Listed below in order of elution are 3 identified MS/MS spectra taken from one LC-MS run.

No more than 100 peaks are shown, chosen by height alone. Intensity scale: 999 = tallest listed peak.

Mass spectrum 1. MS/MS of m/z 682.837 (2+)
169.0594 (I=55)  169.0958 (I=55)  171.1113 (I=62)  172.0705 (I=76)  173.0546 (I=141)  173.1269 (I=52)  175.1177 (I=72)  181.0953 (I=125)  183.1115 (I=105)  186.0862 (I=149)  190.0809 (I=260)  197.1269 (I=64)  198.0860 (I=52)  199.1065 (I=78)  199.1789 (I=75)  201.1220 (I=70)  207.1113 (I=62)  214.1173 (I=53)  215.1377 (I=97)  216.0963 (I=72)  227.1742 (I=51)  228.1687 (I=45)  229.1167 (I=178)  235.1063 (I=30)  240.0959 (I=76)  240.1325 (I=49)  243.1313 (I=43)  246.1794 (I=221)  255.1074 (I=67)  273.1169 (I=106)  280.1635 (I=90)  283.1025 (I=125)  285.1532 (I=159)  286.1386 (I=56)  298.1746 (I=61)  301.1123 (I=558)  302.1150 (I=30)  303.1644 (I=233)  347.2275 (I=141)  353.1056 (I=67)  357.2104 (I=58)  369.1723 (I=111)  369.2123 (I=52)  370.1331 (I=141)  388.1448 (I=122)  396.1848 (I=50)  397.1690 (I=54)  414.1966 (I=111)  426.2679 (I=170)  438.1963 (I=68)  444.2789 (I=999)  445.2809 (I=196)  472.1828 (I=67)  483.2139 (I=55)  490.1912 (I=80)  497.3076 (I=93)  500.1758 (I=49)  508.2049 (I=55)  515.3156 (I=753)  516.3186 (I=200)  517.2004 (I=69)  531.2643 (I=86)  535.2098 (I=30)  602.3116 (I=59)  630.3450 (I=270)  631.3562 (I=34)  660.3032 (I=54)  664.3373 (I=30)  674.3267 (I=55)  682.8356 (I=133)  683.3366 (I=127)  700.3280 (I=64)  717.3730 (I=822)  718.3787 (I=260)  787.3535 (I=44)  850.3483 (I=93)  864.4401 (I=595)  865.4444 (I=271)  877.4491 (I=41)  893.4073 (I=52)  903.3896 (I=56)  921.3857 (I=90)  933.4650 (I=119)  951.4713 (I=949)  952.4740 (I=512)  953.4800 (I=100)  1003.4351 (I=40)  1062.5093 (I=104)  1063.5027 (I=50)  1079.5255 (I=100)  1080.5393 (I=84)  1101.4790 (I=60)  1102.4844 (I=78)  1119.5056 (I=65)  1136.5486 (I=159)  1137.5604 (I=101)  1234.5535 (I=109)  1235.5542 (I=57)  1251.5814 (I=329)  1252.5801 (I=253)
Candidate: LN[Deamidated]GQSFSDAPTVK
Match confidence: near certain, 99%
Alternatives: none
Monoisotopic mass: 1363.6620 Da; Bond coverage: 11 of 12
Peak assignments:
y2+: 246.1794
y3+: 347.2275
y4+: 444.2789
y5+: 515.3156
y6+: 630.3450
y7+: 717.3730
y8+: 864.4401
y9+: 951.4713
y10+: 1079.5255
y11+: 1136.5486
y12+: 1251.5814
b2+: 229.1167
b3+: 286.1386
b4+: 414.1966
b8+: 850.3483
b9+: 921.3857
y2-H2O+: 228.1687
y4-H2O+: 426.2679
y5-H2O+: 497.3076
y9-H2O+: 933.4650
y10-NH3+: 1062.5093
y10-H2O++: 531.2643
y12-NH3+: 1234.5535
b4-H2O+: 396.1848
b4-NH3+: 397.1690
b5-H2O+: 483.2139
b9-H2O+: 903.3896
b11-H2O+: 1101.4790
a2+: 201.1220
precursor-NH3++: 674.3267
precursor++: 682.8356
int. AP: 169.0958
int. PT-CO: 171.1113
int. N[Deamidated]G: 173.0546
int. PT-H2O: 181.0953
int. GQ: 186.0862
int. QS-H2O: 198.0860
int. PT: 199.1065
int. SF-CO: 207.1113
int. QS: 216.0963
int. SF: 235.1063
int. GQS-H2O: 255.1074
int. GQS: 273.1169
int. PTV-H2O: 280.1635
int. PTV: 298.1746
int. N[Deamidated]GQ: 301.1123
int. APTV: 369.2123
int. N[Deamidated]GQS: 388.1448
int. N[Deamidated]GQ 13C: 302.1150
y4+ 13C: 445.2809
y5+ 13C: 516.3186
precursor++ 13C: 683.3366
y7+ 13C: 718.3787
y8+ 13C: 865.4444
y9+ 13C: 952.4740
y9+ 13C2: 953.4800
b11-H2O+ 13C: 1102.4844
y11+ 13C: 1137.5604
y12-NH3+ 13C: 1235.5542
y12+ 13C: 1252.5801

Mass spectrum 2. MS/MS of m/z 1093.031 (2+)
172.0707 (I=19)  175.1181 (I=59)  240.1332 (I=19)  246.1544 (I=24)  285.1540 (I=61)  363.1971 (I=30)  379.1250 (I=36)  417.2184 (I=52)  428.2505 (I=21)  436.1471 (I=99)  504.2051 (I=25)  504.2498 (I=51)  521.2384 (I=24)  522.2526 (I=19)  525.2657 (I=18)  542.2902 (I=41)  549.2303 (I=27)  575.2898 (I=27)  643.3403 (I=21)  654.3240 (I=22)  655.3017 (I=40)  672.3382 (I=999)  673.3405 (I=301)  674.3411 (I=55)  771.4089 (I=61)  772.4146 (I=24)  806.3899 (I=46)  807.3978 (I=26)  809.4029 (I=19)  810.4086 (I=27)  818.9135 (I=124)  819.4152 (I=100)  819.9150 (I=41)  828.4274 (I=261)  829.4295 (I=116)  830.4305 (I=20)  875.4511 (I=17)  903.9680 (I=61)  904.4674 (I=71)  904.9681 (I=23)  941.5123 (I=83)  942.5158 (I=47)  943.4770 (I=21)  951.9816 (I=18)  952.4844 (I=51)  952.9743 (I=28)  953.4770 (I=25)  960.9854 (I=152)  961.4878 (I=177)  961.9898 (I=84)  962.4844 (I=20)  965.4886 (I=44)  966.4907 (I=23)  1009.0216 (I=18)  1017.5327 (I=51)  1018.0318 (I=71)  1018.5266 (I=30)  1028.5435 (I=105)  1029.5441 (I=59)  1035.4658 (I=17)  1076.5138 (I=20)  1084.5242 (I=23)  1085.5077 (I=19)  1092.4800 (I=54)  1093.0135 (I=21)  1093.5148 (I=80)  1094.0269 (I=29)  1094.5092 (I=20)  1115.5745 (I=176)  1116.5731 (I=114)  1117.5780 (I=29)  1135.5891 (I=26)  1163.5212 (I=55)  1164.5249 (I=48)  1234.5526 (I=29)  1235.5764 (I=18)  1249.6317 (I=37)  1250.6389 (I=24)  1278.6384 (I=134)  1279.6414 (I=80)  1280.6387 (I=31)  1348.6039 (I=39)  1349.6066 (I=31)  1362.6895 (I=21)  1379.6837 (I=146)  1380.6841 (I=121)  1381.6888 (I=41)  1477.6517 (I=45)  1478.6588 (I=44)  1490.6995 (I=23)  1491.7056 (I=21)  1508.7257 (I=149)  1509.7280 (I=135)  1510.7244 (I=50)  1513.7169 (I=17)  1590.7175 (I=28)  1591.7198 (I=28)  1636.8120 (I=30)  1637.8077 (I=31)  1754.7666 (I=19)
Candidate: C[Trioxidation]LNGLKETYSSLGVPASGNAR
Match confidence: very likely, 90%
Alternatives: none
Monoisotopic mass: 2184.0481 Da; Bond coverage: 19 of 20
Peak assignments:
y1+: 175.1181
y2+: 246.1544
y4+: 417.2184
y5+: 504.2498
y6+: 575.2898
y7+: 672.3382
y8+: 771.4089
y9+: 828.4274
y10+: 941.5123
y11+: 1028.5435
y12+: 1115.5745
y13+: 1278.6384
y14+: 1379.6837
y15+: 1508.7257
y16+: 1636.8120
y16++: 818.9135
y17++: 875.4511
y18++: 903.9680
y19++: 960.9854
y20++: 1017.5327
b3+: 379.1250
b4+: 436.1471
b5+: 549.2303
b14+: 1513.7169
y7-H2O+: 654.3240
y19-H2O++: 951.9816
y20-NH3++: 1009.0216
a5+: 521.2384
int. NG: 172.0707
int. LNG: 285.1540
int. GLKE: 428.2505
int. KETY: 522.2526
y7+ 13C: 673.3405
y7+ 13C2: 674.3411
y8+ 13C: 772.4146
y16++ 13C: 819.4152
y16++ 13C2: 819.9150
y9+ 13C: 829.4295
y9+ 13C2: 830.4305
y18++ 13C: 904.4674
y18++ 13C2: 904.9681
y10+ 13C: 942.5158
y19++ 13C: 961.4878
y19++ 13C2: 961.9898
y19++ 13C3: 962.4844
y20++ 13C: 1018.0318
y20++ 13C2: 1018.5266
y11+ 13C: 1029.5441
y12+ 13C: 1116.5731
y12+ 13C2: 1117.5780
y13+ 13C: 1279.6414
y13+ 13C2: 1280.6387
y14+ 13C: 1380.6841
y14+ 13C2: 1381.6888
y15+ 13C: 1509.7280
y15+ 13C2: 1510.7244
y16+ 13C: 1637.8077

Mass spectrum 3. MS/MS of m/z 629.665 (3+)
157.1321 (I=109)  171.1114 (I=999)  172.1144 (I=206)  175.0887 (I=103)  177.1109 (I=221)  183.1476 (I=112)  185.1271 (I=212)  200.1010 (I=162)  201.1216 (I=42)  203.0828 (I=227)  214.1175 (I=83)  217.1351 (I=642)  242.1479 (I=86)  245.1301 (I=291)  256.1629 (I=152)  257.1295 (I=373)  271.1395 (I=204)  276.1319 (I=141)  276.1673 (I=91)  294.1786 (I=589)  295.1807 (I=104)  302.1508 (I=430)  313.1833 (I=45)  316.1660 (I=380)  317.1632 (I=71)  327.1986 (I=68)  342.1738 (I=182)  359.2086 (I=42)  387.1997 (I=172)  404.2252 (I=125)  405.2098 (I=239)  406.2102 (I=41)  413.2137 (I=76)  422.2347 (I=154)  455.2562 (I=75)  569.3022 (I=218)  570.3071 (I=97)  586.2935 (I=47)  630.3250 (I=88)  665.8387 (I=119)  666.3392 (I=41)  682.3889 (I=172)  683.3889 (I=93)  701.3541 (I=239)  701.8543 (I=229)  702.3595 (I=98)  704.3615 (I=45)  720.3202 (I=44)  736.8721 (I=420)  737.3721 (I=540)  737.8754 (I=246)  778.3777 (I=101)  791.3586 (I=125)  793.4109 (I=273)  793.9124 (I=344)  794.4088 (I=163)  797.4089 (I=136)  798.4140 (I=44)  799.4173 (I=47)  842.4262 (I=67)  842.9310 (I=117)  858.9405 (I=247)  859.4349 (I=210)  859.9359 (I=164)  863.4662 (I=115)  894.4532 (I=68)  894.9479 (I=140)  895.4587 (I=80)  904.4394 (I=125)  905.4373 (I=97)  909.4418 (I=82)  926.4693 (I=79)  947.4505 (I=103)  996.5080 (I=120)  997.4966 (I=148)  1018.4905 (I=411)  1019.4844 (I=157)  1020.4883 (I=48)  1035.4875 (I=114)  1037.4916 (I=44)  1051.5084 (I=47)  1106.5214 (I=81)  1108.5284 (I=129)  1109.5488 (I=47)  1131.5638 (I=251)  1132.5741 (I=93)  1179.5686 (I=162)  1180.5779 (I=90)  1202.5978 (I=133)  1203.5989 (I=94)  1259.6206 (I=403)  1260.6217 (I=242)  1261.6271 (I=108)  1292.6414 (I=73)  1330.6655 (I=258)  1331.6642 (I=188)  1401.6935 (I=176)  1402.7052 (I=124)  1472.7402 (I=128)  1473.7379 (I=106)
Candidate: VAMLAATGM[Oxidation]IVQDLYKF
Match confidence: very likely, 95%
Alternatives: none
Monoisotopic mass: 1885.9682 Da; Bond coverage: 8 of 16
Peak assignments:
y2+: 294.1786
y11+: 1330.6655
y11++: 665.8387
y12+: 1401.6935
y12++: 701.3541
y13+: 1472.7402
y13++: 736.8721
y14++: 793.4109
y15++: 858.9405
y16++: 894.4532
b2+: 171.1114
b3+: 302.1508
b12+: 1202.5978
y2-H2O+: 276.1673
b9-CH4SO+: 798.4140
int. LAA: 256.1629
int. AML: 316.1660
b2+ 13C: 172.1144
y2+ 13C: 295.1807
y11++ 13C: 666.3392
y12++ 13C: 701.8543
y12++ 13C2: 702.3595
y13++ 13C: 737.3721
y13++ 13C2: 737.8754
y14++ 13C: 793.9124
y14++ 13C2: 794.4088
y15++ 13C: 859.4349
y15++ 13C2: 859.9359
y16++ 13C: 894.9479
b12+ 13C: 1203.5989
y11+ 13C: 1331.6642
y12+ 13C: 1402.7052
y13+ 13C: 1473.7379

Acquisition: For digestion, trypsin was used. For these measurements the instrument was Q Exactive.